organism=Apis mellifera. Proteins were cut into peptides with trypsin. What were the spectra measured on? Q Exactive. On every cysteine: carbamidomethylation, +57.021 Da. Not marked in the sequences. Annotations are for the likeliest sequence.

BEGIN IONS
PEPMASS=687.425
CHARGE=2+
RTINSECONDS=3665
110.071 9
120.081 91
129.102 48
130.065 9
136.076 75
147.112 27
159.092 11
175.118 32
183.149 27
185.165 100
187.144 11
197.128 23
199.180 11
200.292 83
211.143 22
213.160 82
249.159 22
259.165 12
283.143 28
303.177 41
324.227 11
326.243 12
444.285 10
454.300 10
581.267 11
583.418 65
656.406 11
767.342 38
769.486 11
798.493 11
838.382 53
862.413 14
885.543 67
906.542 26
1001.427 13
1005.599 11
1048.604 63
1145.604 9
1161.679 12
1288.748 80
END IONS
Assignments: 147.112 is y1, 583.418 is y5, 885.543 is y8, 1048.604 is y9, 1161.679 is y10, 213.160 is b2, 326.243 is b3, 129.102 is y1-H2O, 185.165 is a2, 324.227 is PLL internal, 136.076 is Imm-Y
Rank 1: VLLYSSQPLLLK
Confidence: firm, 99%
Modifications: none | Formula: C66H112N14O17 | Monoisotopic mass: 1372.8330 Da | Explained intensity: 43% | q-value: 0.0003